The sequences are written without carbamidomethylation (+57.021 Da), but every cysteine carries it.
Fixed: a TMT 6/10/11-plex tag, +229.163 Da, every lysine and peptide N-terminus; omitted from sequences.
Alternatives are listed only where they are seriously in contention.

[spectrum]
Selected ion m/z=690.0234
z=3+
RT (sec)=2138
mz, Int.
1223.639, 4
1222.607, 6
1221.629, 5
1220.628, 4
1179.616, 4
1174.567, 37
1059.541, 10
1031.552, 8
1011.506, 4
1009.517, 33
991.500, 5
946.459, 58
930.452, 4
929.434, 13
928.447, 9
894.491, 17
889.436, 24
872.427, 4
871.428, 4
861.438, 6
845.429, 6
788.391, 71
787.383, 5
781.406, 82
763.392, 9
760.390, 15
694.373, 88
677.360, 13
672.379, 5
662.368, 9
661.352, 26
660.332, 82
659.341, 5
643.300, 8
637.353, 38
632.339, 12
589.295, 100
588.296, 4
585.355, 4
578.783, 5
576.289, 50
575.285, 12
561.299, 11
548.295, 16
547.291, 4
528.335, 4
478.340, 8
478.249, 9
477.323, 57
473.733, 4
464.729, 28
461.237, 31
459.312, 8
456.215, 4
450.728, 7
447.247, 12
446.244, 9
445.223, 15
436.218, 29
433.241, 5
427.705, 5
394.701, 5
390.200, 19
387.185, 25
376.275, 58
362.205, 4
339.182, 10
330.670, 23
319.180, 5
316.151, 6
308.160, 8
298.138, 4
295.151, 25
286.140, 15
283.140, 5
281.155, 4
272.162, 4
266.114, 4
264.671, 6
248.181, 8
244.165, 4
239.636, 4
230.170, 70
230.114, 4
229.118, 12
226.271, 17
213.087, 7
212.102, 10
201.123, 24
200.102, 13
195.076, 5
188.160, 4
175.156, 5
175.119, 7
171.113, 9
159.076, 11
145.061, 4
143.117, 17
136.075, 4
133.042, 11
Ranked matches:
  CAQAQTGIDLSGCTK	secure
Formula: C79[13C]8H148N22[15N]2O29S2
Error: -0.5 ppm
Backbone bonds with an ion: 14 of 14
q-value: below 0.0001
Source protein: Cell cycle and apoptosis regulator protein 2 (CCAR2, Q8N163)
Order not fixed by the main ion series: none
Annotated peaks: 133.042 (C(cam) immonium), 143.117 (internal GI-28), 145.061 (internal SG), 159.076 (internal TG), 171.113 (internal GI), 200.102 (internal AQ), 201.123 (internal LS), 212.102 (internal QT-18), 229.118 (internal ID), 230.114 (internal QT), 230.170 (cleaved tag), 272.162 (internal TGI), 286.140 (internal GID), 298.138 (internal DLS-18), 316.151 (internal DLS), 319.180 (y3^2), 362.205 (a1), 376.275 (y1), 387.185 (internal TGID), 390.200 (b1), 433.241 (a2), 459.312 (y2-18), 461.237 (b2), 477.323 (y2), 561.299 (a3), 589.295 (b3), 632.339 (a4), 637.353 (y3), 643.300 (b4-17), 660.332 (b4), 694.373 (y4), 763.392 (y5-18), 781.406 (y5), 788.391 (b5), 861.438 (a6), 871.428 (b6-18), 872.427 (b6-18+i), 889.436 (b6), 894.491 (y6), 928.447 (b7-18), 929.434 (b7-17), 946.459 (b7), 991.500 (y7-18), 1009.517 (y7), 1031.552 (a8), 1059.541 (b8), 1174.567 (b9), 1179.616 (y9)

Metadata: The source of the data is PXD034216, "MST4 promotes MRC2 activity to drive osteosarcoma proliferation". This one is from Homo sapiens. Conditions of this sample: strain: SaOS-2; material: osteosarcoma cells; tmt mix: MST4 overexpression and empty vector control, three replicates each. Proteins were digested with trypsin. Note that the data were acquired on Orbitrap Fusion with HCD fragmentation.